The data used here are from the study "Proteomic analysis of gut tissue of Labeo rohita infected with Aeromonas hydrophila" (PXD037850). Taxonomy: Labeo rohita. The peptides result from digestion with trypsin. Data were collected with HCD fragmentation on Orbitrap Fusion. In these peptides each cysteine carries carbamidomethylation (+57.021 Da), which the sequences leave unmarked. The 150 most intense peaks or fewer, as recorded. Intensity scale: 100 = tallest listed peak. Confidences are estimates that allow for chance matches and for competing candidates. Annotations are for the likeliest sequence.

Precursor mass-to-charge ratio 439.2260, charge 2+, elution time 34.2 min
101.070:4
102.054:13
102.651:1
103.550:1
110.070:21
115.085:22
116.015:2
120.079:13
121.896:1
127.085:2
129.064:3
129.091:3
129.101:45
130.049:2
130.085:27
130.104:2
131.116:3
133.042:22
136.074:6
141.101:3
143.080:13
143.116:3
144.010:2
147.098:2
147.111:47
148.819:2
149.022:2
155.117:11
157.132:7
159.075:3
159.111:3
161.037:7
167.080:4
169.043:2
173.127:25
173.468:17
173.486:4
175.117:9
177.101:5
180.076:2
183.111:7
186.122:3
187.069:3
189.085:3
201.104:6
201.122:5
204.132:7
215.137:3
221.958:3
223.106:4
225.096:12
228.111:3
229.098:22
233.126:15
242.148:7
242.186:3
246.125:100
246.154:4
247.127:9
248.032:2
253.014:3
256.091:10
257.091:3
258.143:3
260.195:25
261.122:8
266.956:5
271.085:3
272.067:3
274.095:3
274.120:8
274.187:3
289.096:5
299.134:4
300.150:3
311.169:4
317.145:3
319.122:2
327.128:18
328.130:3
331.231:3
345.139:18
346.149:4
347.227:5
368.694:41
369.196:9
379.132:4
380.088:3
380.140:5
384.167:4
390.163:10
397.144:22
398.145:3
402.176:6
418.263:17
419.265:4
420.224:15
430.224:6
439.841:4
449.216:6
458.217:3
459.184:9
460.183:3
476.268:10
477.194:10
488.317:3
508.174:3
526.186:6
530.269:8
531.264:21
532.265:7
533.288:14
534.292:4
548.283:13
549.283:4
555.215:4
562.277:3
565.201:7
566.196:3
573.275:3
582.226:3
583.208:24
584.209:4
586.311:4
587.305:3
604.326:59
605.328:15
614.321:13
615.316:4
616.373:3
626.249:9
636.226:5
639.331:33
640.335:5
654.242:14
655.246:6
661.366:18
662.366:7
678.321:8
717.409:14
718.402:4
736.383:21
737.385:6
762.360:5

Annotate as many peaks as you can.
y1 = 147.111; y2 = 260.195; y3 = 331.231; y4 = 418.263; y5 = 533.288; y6 = 604.326; y7 = 717.409; b2 = 274.120; y1-H2O = 129.101; y1-NH3 = 130.085; y2-H2O = 242.186; y4-NH3²⁺ = 201.122; y5-H2O²⁺ = 258.143; y6-H2O = 586.311; a1 = 133.042; a2 = 246.125; int. LAD = 300.150; int. ADSA = 345.139; y1-H2O isotope = 130.104; a2 isotope = 247.127; y4 isotope = 419.265; y5 isotope = 534.292; y6 isotope = 605.328

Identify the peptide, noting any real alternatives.
CLADSAIK [0.99]
Likely co-fragmented peptide: HSGDEGALQCLK (3+), giving b2 = 225.096; b4 = 397.144; y3 = 420.224; b5 = 526.186; y4 = 548.283; b6 = 583.208; b7 = 654.242; y5 = 661.366